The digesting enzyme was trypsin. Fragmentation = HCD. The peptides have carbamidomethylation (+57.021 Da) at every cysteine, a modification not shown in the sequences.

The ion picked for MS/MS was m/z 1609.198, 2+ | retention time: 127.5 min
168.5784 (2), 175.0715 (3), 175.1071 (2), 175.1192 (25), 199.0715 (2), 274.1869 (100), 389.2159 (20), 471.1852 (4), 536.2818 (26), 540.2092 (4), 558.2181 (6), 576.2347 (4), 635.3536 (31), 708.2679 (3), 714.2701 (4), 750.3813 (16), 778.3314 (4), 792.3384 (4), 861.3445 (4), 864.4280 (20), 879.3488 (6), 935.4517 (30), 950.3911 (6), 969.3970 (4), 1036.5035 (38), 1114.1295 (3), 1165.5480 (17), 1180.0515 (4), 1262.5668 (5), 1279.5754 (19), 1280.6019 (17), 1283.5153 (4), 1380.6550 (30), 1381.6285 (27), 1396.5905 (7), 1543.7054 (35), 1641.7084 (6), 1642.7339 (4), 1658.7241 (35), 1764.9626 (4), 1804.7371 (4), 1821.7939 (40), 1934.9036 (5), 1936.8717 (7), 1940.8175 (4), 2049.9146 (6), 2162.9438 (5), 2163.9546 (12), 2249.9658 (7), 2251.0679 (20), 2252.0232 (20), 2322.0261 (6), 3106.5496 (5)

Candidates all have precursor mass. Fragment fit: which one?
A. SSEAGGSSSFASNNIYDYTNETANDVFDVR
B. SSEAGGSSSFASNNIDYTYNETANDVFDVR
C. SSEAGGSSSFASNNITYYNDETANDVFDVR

Choice A (SSEAGGSSSFASNNIYDYTNETANDVFDVR). Matched b and y fragment ions: 22 for A, 20 for B and 18 for C.

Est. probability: 0.99
Labelled peaks: 175.0715 b2 | 175.1192 y1 | 274.1869 y2 | 389.2159 y3 | 471.1852 b6-H2O | 536.2818 y4 | 558.2181 b7-H2O | 576.2347 b7 | 635.3536 y5 | 750.3813 y6 | 864.4280 y7 | 879.3488 b10-H2O | 935.4517 y8 | 950.3911 b11-H2O | 1036.5035 y9 | 1165.5480 y10 | 1262.5668 y11-NH3 | 1279.5754 y11 | 1283.5153 b14 | 1380.6550 y12 | 1396.5905 b15 | 1543.7054 y13 | 1641.7084 y14-NH3 | 1658.7241 y14 | 1804.7371 y15-NH3 | 1821.7939 y15 | 1934.9036 y16 | 2162.9438 y18 | 2249.9658 y19